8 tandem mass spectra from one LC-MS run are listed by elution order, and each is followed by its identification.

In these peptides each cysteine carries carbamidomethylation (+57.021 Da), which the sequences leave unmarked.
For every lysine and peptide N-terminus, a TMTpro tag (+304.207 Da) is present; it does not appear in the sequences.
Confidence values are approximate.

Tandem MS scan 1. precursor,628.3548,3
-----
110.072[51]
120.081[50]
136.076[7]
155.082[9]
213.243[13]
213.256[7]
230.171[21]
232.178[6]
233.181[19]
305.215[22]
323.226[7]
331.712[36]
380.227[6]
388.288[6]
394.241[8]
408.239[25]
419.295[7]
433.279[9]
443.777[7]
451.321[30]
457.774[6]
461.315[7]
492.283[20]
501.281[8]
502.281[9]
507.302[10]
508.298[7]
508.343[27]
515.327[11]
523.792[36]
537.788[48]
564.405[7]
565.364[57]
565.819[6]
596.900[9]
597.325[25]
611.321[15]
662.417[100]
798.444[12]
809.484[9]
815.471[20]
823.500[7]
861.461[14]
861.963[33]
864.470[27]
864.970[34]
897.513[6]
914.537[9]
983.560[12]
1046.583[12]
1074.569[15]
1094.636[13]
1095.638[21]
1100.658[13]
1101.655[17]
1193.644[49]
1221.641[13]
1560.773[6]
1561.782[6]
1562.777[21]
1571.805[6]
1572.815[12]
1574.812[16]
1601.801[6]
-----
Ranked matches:
1. RAPGEVCFPGGK - 99%
Intensity explained: 50% | Protein match: Peroxisomal coenzyme A diphosphatase NUDT7 (NUDT7, P0C024) | Taxon: Homo sapiens | Neutral mass: 1882.043 Da
Fragment ions:
-----
110.072[51] "?"
120.081[50] "imm(F)"
136.076[7] "?"
155.082[9] "internal PG"
213.243[13] "?"
213.256[7] "?"
230.171[21] "?"
232.178[6] "?"
233.181[19] "?"
305.215[22] "whole tag"
323.226[7] "?"
331.712[36] "y4^2+"
380.227[6] "?"
388.288[6] "?"
394.241[8] "?"
408.239[25] "b5^2+"
419.295[7] "?"
433.279[9] "?"
443.777[7] "?"
451.321[30] "y1"
457.774[6] "b6^2+"
461.315[7] "b1"
492.283[20] "?"
501.281[8] "?"
502.281[9] "?"
507.302[10] "?"
508.298[7] "?"
508.343[27] "y2"
515.327[11] "b2-NH3"
523.792[36] "?"
537.788[48] "b7^2+"
564.405[7] "?"
565.364[57] "y3"
565.819[6] "?"
596.900[9] "?"
597.325[25] "?"
611.321[15] "b8^2+"
662.417[100] "y4"
798.444[12] "b5-NH3"
809.484[9] "y5"
815.471[20] "b5"
823.500[7] "?"
861.461[14] "?"
861.963[33] "?"
864.470[27] "?"
864.970[34] "?"
897.513[6] "b6-NH3"
914.537[9] "b6"
983.560[12] "?"
1046.583[12] "?"
1074.569[15] "b7"
1094.636[13] "?"
1095.638[21] "?"
1100.658[13] "?"
1101.655[17] "?"
1193.644[49] "a8"
1221.641[13] "b8"
1560.773[6] "?"
1561.782[6] "?"
1562.777[21] "?"
1571.805[6] "?"
1572.815[12] "?"
1574.812[16] "?"
1601.801[6] "?"
-----

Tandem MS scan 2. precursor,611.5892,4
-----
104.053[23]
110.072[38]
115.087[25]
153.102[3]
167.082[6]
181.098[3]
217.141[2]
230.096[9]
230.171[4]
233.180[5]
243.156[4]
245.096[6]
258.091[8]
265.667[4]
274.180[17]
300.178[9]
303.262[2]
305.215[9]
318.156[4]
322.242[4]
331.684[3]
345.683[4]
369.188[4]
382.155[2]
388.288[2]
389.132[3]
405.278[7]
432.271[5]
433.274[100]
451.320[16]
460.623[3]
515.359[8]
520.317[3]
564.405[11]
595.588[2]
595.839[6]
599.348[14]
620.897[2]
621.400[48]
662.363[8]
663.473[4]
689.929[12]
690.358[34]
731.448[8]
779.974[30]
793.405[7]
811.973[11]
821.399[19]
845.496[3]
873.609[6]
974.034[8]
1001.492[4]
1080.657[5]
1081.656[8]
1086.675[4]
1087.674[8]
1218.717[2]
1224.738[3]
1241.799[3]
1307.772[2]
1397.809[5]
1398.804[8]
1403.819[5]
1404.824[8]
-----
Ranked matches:
1. QPCMPM[Oxidation]HPDRPLVIK - 99%
Intensity explained: 68% | Protein match: Signal transducer and activator of transcription 3 (STAT3, P40763) | Taxon: Homo sapiens | Neutral mass: 2442.328 Da
Fragment ions:
-----
104.053[23] "imm(M)"
110.072[38] "imm(H)"
115.087[25] "?"
153.102[3] "?"
167.082[6] "?"
181.098[3] "?"
217.141[2] "?"
230.096[9] "internal PC-CO"
230.171[4] "?"
233.180[5] "?"
243.156[4] "?"
245.096[6] "internal PM[Oxidation]"
258.091[8] "internal PC"
265.667[4] "?"
274.180[17] "?"
300.178[9] "?"
303.262[2] "?"
305.215[9] "whole tag"
318.156[4] "?"
322.242[4] "?"
331.684[3] "?"
345.683[4] "?"
369.188[4] "internal PDR"
382.155[2] "internal PM[Oxidation]H"
388.288[2] "?"
389.132[3] "internal PCM"
405.278[7] "a1"
432.271[5] "?"
433.274[100] "b1"
451.320[16] "y1"
460.623[3] "?"
515.359[8] "y6^2+"
520.317[3] "?"
564.405[11] "y2"
595.588[2] "precursor-CH4SO^4+"
595.839[6] "precursor-CH4SO^4+ isotope"
599.348[14] "?"
620.897[2] "?"
621.400[48] "y8^2+"
662.363[8] "a3"
663.473[4] "y3"
689.929[12] "y9^2+"
690.358[34] "b3"
731.448[8] "?"
779.974[30] "y11-CH4SO^2+"
793.405[7] "a4"
811.973[11] "y11^2+"
821.399[19] "b4"
845.496[3] "?"
873.609[6] "y5"
974.034[8] "?"
1001.492[4] "b6-CH4SO"
1080.657[5] "?"
1081.656[8] "?"
1086.675[4] "?"
1087.674[8] "?"
1218.717[2] "?"
1224.738[3] "?"
1241.799[3] "y8"
1307.772[2] "?"
1397.809[5] "?"
1398.804[8] "?"
1403.819[5] "?"
1404.824[8] "?"
-----

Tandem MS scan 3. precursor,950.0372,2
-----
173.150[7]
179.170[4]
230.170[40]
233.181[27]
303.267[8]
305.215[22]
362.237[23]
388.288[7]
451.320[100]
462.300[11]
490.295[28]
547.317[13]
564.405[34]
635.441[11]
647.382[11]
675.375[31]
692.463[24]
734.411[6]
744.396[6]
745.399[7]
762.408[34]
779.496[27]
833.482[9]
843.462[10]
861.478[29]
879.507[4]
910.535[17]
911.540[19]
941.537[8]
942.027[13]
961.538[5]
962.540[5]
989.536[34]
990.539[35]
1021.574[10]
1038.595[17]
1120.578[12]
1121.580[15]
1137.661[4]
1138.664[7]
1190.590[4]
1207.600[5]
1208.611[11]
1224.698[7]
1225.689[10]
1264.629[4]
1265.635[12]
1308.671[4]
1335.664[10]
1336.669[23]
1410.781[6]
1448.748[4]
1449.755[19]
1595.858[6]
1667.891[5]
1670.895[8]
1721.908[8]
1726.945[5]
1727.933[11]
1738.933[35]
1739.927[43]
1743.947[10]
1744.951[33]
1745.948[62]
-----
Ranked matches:
1. GQGQSVQMSGAIK - 99%
Intensity explained: 59% | Protein match: TBC1 domain family member 5 (TBC1D5, Q92609) | Taxon: Homo sapiens | Neutral mass: 1898.060 Da
Fragment ions:
-----
173.150[7] "?"
179.170[4] "?"
230.170[40] "?"
233.181[27] "?"
303.267[8] "?"
305.215[22] "whole tag"
362.237[23] "b1"
388.288[7] "?"
451.320[100] "y1"
462.300[11] "a2"
490.295[28] "b2"
547.317[13] "b3"
564.405[34] "y2"
635.441[11] "y3"
647.382[11] "a4"
675.375[31] "b4"
692.463[24] "y4"
734.411[6] "a5"
744.396[6] "b5-H2O"
745.399[7] "?"
762.408[34] "b5"
779.496[27] "y5"
833.482[9] "a6"
843.462[10] "b6-H2O"
861.478[29] "b6"
879.507[4] "?"
910.535[17] "y6"
911.540[19] "y6 isotope"
941.537[8] "?"
942.027[13] "?"
961.538[5] "a7"
962.540[5] "a7 isotope"
989.536[34] "b7"
990.539[35] "b7 isotope"
1021.574[10] "y7-NH3"
1038.595[17] "y7"
1120.578[12] "b8"
1121.580[15] "b8 isotope"
1137.661[4] "y8"
1138.664[7] "?"
1190.590[4] "b9-NH3"
1207.600[5] "b9"
1208.611[11] "?"
1224.698[7] "y9"
1225.689[10] "?"
1264.629[4] "b10"
1265.635[12] "?"
1308.671[4] "?"
1335.664[10] "b11"
1336.669[23] "?"
1410.781[6] "?"
1448.748[4] "b12"
1449.755[19] "?"
1595.858[6] "?"
1667.891[5] "?"
1670.895[8] "?"
1721.908[8] "?"
1726.945[5] "?"
1727.933[11] "?"
1738.933[35] "?"
1739.927[43] "?"
1743.947[10] "?"
1744.951[33] "?"
1745.948[62] "?"
-----

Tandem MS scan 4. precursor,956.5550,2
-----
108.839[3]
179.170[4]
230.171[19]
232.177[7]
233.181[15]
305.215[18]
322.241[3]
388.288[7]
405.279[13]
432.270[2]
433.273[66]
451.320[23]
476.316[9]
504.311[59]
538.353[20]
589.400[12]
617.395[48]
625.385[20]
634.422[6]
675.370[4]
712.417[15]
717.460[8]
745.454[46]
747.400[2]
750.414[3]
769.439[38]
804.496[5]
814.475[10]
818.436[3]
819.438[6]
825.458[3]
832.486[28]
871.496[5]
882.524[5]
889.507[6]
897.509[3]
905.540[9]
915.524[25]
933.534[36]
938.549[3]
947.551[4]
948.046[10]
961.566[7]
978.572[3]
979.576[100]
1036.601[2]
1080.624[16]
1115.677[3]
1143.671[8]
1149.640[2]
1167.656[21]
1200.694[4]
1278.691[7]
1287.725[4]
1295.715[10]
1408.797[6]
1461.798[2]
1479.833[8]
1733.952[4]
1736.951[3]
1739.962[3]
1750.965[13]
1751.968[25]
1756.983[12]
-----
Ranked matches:
1. QALQSTPLGSSSK - 99%
Intensity explained: 81% | Protein match: Protein transport protein Sec16A (SEC16A, O15027) | Taxon: Homo sapiens | Neutral mass: 1911.095 Da
Fragment ions:
-----
108.839[3] "?"
179.170[4] "?"
230.171[19] "?"
232.177[7] "?"
233.181[15] "?"
305.215[18] "whole tag"
322.241[3] "?"
388.288[7] "?"
405.279[13] "a1"
432.270[2] "?"
433.273[66] "b1"
451.320[23] "y1"
476.316[9] "a2"
504.311[59] "b2"
538.353[20] "y2"
589.400[12] "a3"
617.395[48] "b3"
625.385[20] "y3"
634.422[6] "?"
675.370[4] "?"
712.417[15] "y4"
717.460[8] "a4"
745.454[46] "b4"
747.400[2] "?"
750.414[3] "?"
769.439[38] "y5"
804.496[5] "a5"
814.475[10] "b5-H2O"
818.436[3] "?"
819.438[6] "?"
825.458[3] "?"
832.486[28] "b5"
871.496[5] "?"
882.524[5] "y6"
889.507[6] "?"
897.509[3] "?"
905.540[9] "a6"
915.524[25] "b6-H2O"
933.534[36] "b6"
938.549[3] "?"
947.551[4] "precursor-H2O^2+"
948.046[10] "precursor-NH3^2+"
961.566[7] "y7-H2O"
978.572[3] "?"
979.576[100] "y7"
1036.601[2] "?"
1080.624[16] "y8"
1115.677[3] "a8"
1143.671[8] "b8"
1149.640[2] "y9-H2O"
1167.656[21] "y9"
1200.694[4] "b9"
1278.691[7] "y10-NH3"
1287.725[4] "b10"
1295.715[10] "y10"
1408.797[6] "y11"
1461.798[2] "b12"
1479.833[8] "y12"
1733.952[4] "?"
1736.951[3] "?"
1739.962[3] "?"
1750.965[13] "?"
1751.968[25] "?"
1756.983[12] "?"
-----

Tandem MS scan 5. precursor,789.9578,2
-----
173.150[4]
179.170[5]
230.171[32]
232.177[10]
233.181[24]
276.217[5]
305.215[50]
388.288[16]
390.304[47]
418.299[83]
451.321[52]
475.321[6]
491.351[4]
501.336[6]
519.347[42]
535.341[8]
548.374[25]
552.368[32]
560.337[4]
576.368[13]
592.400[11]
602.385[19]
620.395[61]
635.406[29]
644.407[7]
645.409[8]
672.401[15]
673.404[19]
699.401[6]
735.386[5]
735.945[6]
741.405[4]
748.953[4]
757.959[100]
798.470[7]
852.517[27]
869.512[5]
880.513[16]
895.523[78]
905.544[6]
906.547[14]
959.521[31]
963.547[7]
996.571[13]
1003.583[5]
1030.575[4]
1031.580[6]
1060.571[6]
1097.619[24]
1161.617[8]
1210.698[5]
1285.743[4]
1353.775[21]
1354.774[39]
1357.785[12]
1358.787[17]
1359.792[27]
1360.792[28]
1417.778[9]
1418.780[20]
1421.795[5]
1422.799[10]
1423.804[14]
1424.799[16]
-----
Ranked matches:
1. ITTPYM[Oxidation]TK - 99%
Intensity explained: 62% | Protein match: DNA-directed RNA polymerases I, II, and III subunit RPABC2 (POLR2F, P61218) | Taxon: Homo sapiens | Neutral mass: 1577.901 Da
Fragment ions:
-----
173.150[4] "?"
179.170[5] "?"
230.171[32] "?"
232.177[10] "?"
233.181[24] "?"
276.217[5] "?"
305.215[50] "whole tag"
388.288[16] "?"
390.304[47] "a1"
418.299[83] "b1"
451.321[52] "y1"
475.321[6] "?"
491.351[4] "a2"
501.336[6] "b2-H2O"
519.347[42] "b2"
535.341[8] "y2-NH3"
548.374[25] "?"
552.368[32] "y2"
560.337[4] "?"
576.368[13] "?"
592.400[11] "a3"
602.385[19] "b3-H2O"
620.395[61] "b3"
635.406[29] "y3-CH4SO"
644.407[7] "?"
645.409[8] "?"
672.401[15] "?"
673.404[19] "?"
699.401[6] "y3"
735.386[5] "?"
735.945[6] "?"
741.405[4] "?"
748.953[4] "?"
757.959[100] "precursor-CH4SO^2+"
798.470[7] "y4-CH4SO"
852.517[27] "a5"
869.512[5] "?"
880.513[16] "b5"
895.523[78] "y5-CH4SO"
905.544[6] "?"
906.547[14] "?"
959.521[31] "y5"
963.547[7] "b6-CH4SO"
996.571[13] "y6-CH4SO"
1003.583[5] "?"
1030.575[4] "?"
1031.580[6] "?"
1060.571[6] "y6"
1097.619[24] "y7-CH4SO"
1161.617[8] "y7"
1210.698[5] "?"
1285.743[4] "?"
1353.775[21] "?"
1354.774[39] "?"
1357.785[12] "?"
1358.787[17] "?"
1359.792[27] "?"
1360.792[28] "?"
1417.778[9] "?"
1418.780[20] "?"
1421.795[5] "?"
1422.799[10] "?"
1423.804[14] "?"
1424.799[16] "?"
-----

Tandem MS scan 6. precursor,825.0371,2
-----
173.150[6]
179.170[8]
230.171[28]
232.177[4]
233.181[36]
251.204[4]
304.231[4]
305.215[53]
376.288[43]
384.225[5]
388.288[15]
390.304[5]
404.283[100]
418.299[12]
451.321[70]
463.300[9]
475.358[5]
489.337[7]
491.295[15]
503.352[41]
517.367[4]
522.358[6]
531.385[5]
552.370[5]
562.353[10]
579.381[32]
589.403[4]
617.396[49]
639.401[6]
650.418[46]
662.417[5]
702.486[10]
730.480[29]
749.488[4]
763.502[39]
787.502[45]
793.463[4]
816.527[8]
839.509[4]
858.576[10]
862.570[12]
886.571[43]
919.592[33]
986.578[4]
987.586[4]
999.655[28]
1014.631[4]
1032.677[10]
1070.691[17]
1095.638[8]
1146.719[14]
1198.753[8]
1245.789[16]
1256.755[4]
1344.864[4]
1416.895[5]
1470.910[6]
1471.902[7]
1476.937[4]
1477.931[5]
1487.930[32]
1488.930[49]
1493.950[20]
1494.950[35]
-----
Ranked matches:
1. VVNLGVLAQK - 99%
Intensity explained: 67% | Protein match: WD repeat-containing protein 36 (WDR36, Q8NI36) | Taxon: Homo sapiens | Neutral mass: 1648.060 Da
Fragment ions:
-----
173.150[6] "?"
179.170[8] "?"
230.171[28] "?"
232.177[4] "?"
233.181[36] "?"
251.204[4] "?"
304.231[4] "?"
305.215[53] "whole tag"
376.288[43] "a1"
384.225[5] "internal VNLG"
388.288[15] "?"
390.304[5] "?"
404.283[100] "b1"
418.299[12] "?"
451.321[70] "y1"
463.300[9] "?"
475.358[5] "a2"
489.337[7] "?"
491.295[15] "?"
503.352[41] "b2"
517.367[4] "?"
522.358[6] "?"
531.385[5] "?"
552.370[5] "?"
562.353[10] "y2-NH3"
579.381[32] "y2"
589.403[4] "a3"
617.396[49] "b3"
639.401[6] "?"
650.418[46] "y3"
662.417[5] "?"
702.486[10] "a4"
730.480[29] "b4"
749.488[4] "?"
763.502[39] "y4"
787.502[45] "b5"
793.463[4] "?"
816.527[8] "precursor-NH3^2+"
839.509[4] "?"
858.576[10] "a6"
862.570[12] "y5"
886.571[43] "b6"
919.592[33] "y6"
986.578[4] "?"
987.586[4] "?"
999.655[28] "b7"
1014.631[4] "?"
1032.677[10] "y7"
1070.691[17] "b8"
1095.638[8] "?"
1146.719[14] "y8"
1198.753[8] "b9"
1245.789[16] "y9"
1256.755[4] "?"
1344.864[4] "?"
1416.895[5] "?"
1470.910[6] "?"
1471.902[7] "?"
1476.937[4] "?"
1477.931[5] "?"
1487.930[32] "?"
1488.930[49] "?"
1493.950[20] "?"
1494.950[35] "?"
-----

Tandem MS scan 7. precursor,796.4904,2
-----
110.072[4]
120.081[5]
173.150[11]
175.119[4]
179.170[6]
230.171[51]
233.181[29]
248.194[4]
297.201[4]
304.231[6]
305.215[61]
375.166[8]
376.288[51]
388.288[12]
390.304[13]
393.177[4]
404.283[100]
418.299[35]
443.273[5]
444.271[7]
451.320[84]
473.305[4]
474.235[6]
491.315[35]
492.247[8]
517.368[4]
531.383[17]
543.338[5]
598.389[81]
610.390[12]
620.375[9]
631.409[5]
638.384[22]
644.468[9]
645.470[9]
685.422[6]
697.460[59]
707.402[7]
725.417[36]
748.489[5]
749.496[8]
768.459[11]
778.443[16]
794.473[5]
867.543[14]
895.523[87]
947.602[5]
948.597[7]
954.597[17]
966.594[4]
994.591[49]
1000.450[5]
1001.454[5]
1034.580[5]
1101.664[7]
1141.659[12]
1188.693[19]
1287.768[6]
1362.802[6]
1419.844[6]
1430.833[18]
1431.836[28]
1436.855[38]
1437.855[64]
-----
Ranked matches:
1. VSFSAVVFK - 99%
Intensity explained: 61% | Protein match: Fermitin family homolog 1 (FERMT1, Q9BQL6) | Taxon: Homo sapiens | Neutral mass: 1590.966 Da
Fragment ions:
-----
110.072[4] "?"
120.081[5] "imm(F)"
173.150[11] "?"
175.119[4] "?"
179.170[6] "?"
230.171[51] "?"
233.181[29] "?"
248.194[4] "?"
297.201[4] "?"
304.231[6] "?"
305.215[61] "whole tag"
375.166[8] "?"
376.288[51] "a1"
388.288[12] "?"
390.304[13] "?"
393.177[4] "internal SFSA"
404.283[100] "b1"
418.299[35] "?"
443.273[5] "?"
444.271[7] "?"
451.320[84] "y1"
473.305[4] "b2-H2O"
474.235[6] "?"
491.315[35] "b2"
492.247[8] "?"
517.368[4] "?"
531.383[17] "?"
543.338[5] "?"
598.389[81] "y2"
610.390[12] "a3"
620.375[9] "b3-H2O"
631.409[5] "?"
638.384[22] "b3"
644.468[9] "?"
645.470[9] "?"
685.422[6] "?"
697.460[59] "y3"
707.402[7] "b4-H2O"
725.417[36] "b4"
748.489[5] "?"
749.496[8] "?"
768.459[11] "?"
778.443[16] "b5-H2O"
794.473[5] "?"
867.543[14] "?"
895.523[87] "b6"
947.602[5] "?"
948.597[7] "?"
954.597[17] "y6"
966.594[4] "a7"
994.591[49] "b7"
1000.450[5] "?"
1001.454[5] "?"
1034.580[5] "?"
1101.664[7] "y7"
1141.659[12] "b8"
1188.693[19] "y8"
1287.768[6] "?"
1362.802[6] "?"
1419.844[6] "?"
1430.833[18] "?"
1431.836[28] "?"
1436.855[38] "?"
1437.855[64] "?"
-----

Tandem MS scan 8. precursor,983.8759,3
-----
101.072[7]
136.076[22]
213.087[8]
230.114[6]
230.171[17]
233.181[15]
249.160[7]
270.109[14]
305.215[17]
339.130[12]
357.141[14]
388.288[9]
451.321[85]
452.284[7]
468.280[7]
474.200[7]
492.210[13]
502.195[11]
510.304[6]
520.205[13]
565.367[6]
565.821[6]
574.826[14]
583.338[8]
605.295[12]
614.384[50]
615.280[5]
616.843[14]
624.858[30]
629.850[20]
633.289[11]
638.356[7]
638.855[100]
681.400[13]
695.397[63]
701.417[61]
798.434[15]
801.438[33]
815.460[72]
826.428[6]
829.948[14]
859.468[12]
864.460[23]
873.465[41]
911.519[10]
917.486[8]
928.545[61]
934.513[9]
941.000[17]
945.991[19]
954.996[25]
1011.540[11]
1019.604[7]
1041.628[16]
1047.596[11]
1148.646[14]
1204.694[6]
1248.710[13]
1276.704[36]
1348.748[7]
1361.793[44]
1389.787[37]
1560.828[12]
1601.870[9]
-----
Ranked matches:
1. RYFYLTQLPDGSYILNSYK - 99%
Intensity explained: 82% | Protein match: Dedicator of cytokinesis protein 11 (DOCK11, Q5JSL3) | Taxon: Homo sapiens | Neutral mass: 2948.606 Da
Fragment ions:
-----
101.072[7] "imm(Q)"
136.076[22] "imm(Y)"
213.087[8] "internal PD"
230.114[6] "internal TQ"
230.171[17] "?"
233.181[15] "?"
249.160[7] "?"
270.109[14] "internal PDG"
305.215[17] "whole tag"
339.130[12] "?"
357.141[14] "internal PDGS"
388.288[9] "?"
451.321[85] "y1"
452.284[7] "?"
468.280[7] "?"
474.200[7] "internal YFY"
492.210[13] "?"
502.195[11] "?"
510.304[6] "?"
520.205[13] "internal PDGSY"
565.367[6] "?"
565.821[6] "b6-H2O^2+"
574.826[14] "b6^2+"
583.338[8] "?"
605.295[12] "?"
614.384[50] "y2"
615.280[5] "?"
616.843[14] "?"
624.858[30] "?"
629.850[20] "b7-H2O^2+"
633.289[11] "internal PDGSYI"
638.356[7] "?"
638.855[100] "b7^2+"
681.400[13] "?"
695.397[63] "b8^2+"
701.417[61] "y3"
798.434[15] "y4-NH3"
801.438[33] "b10^2+"
815.460[72] "y4"
826.428[6] "?"
829.948[14] "b11^2+"
859.468[12] "?"
864.460[23] "b12-H2O^2+"
873.465[41] "b12^2+"
911.519[10] "y5-NH3"
917.486[8] "b4-NH3"
928.545[61] "y5"
934.513[9] "b4"
941.000[17] "?"
945.991[19] "b13-H2O^2+"
954.996[25] "b13^2+"
1011.540[11] "b14^2+"
1019.604[7] "a5"
1041.628[16] "y6"
1047.596[11] "b5"
1148.646[14] "b6"
1204.694[6] "y7"
1248.710[13] "a7"
1276.704[36] "b7"
1348.748[7] "y9"
1361.793[44] "a8"
1389.787[37] "b8"
1560.828[12] "y11"
1601.870[9] "b10"
-----

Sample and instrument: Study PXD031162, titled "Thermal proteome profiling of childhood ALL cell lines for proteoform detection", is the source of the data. The sample material stems from Homo sapiens. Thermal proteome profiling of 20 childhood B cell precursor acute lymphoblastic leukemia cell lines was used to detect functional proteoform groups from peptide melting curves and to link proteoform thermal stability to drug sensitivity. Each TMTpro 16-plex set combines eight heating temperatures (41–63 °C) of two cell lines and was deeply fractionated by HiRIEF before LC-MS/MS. Cells heated 3 min at 8 temperatures (41–63 °C), freeze-thaw lysis, soluble fraction digested with Lys-C/trypsin, TMTpro 16-plex labeled (two cell lines per set), HiRIEF fractionation (pI 3-10), nanoLC C18 on Q Exactive HF, DDA top5 HCD. Conditions of this sample: material: cells; health: childhood B cell precursor acute lymphoblastic leukemia; extract: soluble protein after heat treatment; fraction: 56. Proteins were cut into peptides with trypsin. Spectra from Q Exactive HF, fragmentation method HCD.